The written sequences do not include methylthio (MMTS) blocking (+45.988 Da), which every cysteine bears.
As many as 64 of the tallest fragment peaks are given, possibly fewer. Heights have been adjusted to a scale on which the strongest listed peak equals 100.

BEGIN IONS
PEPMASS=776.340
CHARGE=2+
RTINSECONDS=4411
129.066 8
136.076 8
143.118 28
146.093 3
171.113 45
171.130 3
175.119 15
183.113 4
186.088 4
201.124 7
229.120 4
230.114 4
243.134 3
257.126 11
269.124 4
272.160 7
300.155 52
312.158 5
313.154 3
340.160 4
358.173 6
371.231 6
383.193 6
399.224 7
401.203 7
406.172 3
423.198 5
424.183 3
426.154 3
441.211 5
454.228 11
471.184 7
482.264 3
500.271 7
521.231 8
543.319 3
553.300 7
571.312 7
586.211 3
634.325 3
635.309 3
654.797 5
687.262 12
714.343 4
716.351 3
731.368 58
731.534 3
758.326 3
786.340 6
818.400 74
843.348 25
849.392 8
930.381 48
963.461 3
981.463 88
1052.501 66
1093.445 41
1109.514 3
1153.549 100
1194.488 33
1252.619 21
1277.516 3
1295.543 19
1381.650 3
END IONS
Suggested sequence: AGQTTYSGVTDCFR (0.90)
Share of listed intensity explained: 26%
Bonds covered: 10 of 13
Source protein: Electrogenic aspartate/glutamate antiporter SLC25A13, mitochondrial (Slc25a13, F1LZW6)
Position in protein: 555-568
Protein's organism: Rattus norvegicus
Neutral mass: 1550.665 Da
Ion assignments: {"175.119": "y1 +R", "471.184": "y3 +CF", "586.211": "y4 +D", "687.262": "y5 +T", "843.348": "y7 +GV", "930.381": "y8 +S", "1093.445": "y9 +Y", "1194.488": "y10 +T", "1295.543": "y11 +T", "129.066": "b2 +AG", "257.126": "b3 +Q", "358.173": "b4 +T", "1277.516": "y11-H2O", "340.160": "b4-H2O", "441.211": "b5-H2O", "136.076": "imm Y"}

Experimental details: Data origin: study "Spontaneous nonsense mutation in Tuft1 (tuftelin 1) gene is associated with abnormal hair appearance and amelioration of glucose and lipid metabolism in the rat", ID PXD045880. The biological material was derived from Rattus norvegicus. Recorded for this sample: strain: BXH6 recombinant inbred; material: liver; genotype: wild type. Proteins were subjected to digestion with trypsin. Instrument and fragmentation method: Orbitrap Exploris 480, HCD.